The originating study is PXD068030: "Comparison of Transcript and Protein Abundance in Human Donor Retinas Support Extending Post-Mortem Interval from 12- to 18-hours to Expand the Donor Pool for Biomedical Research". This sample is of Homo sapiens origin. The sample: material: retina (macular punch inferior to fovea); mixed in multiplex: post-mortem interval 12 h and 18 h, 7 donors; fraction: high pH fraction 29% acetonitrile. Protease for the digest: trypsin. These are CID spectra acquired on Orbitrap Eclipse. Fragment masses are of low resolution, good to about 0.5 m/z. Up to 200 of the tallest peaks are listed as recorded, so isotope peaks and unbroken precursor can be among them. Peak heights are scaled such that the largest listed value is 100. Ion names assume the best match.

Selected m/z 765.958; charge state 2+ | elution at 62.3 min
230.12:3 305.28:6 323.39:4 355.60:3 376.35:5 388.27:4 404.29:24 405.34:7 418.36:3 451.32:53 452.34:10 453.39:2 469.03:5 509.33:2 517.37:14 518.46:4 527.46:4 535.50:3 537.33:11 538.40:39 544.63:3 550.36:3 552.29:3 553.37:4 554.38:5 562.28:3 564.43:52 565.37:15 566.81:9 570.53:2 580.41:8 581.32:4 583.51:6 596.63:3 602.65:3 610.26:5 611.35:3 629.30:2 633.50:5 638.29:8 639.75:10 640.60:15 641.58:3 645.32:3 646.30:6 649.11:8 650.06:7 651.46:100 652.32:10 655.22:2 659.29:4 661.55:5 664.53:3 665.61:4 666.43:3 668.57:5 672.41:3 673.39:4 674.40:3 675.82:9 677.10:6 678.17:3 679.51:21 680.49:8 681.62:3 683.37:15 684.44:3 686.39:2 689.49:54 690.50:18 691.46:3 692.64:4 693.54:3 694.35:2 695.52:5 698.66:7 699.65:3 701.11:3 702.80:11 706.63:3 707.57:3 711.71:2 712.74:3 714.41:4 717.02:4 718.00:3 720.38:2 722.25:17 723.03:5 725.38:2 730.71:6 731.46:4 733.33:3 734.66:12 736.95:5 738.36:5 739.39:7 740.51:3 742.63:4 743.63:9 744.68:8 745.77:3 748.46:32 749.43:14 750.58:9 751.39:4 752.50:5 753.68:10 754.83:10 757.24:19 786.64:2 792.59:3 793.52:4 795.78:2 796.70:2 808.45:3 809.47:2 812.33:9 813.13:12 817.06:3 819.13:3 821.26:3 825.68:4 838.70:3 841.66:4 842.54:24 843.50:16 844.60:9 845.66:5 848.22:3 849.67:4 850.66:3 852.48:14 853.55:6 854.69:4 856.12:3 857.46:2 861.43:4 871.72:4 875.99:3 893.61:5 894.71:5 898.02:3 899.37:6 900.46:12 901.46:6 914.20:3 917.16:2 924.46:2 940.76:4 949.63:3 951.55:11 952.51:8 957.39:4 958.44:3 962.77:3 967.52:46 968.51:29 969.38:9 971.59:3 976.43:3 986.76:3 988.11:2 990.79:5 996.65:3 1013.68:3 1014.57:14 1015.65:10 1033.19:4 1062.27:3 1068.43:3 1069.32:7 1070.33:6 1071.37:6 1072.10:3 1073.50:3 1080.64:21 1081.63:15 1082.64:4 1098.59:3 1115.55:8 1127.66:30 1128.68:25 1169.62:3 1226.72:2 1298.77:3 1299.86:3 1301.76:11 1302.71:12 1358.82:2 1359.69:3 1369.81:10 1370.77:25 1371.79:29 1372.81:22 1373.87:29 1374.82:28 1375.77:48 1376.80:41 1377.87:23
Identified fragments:
| m/z | ion |
|---|---|
| 451.32 | y1 +K[TMTpro] |
| 564.43 | y2 +I |
| 679.51 | y3 +D |
| 842.54 | y4 +Y |
| 1014.57 | y6 +GD |
| 1127.66 | y7 +L |
| 404.29 | b1 +[TMTpro]-V |
| 517.37 | b2 +L |
| 689.49 | b4 +GD |
| 852.48 | b5 +Y |
| 967.52 | b6 +D |
| 1080.64 | b7 +I |
| 376.35 | a1 |
| 757.24 | parent-H2O 2+ |
| 405.34 | b1 M+1 |
| 452.34 | y1 M+1 |
| 518.46 | b2 M+1 |
| 565.37 | y2 M+1 |
| 680.49 | y3 M+1 |
| 690.50 | b4 M+1 |
| 843.50 | y4 M+1 |
| 853.55 | b5 M+1 |
| 968.51 | b6 M+1 |
| 1015.65 | y6 M+1 |
| 1081.63 | b7 M+1 |
| 1128.68 | y7 M+1 |
Match: [TMTpro]-VLGDYDIK[TMTpro] 0.99
PTMs: a TMTpro tag on the N-terminus and a TMTpro tag on K8 | Molecular formula: C58[13C]14H117N11[15N]4O20 | Calculated mass: 1529.8950 Da | Share of listed intensity explained: 31% | Cleavages seen: 6 of 7 | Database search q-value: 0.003 | Protein match: Synapsin-2 (SYN2, Q92777) | Observed mass: 1529.901 Da | Order not fixed by the main ion series: G3-D4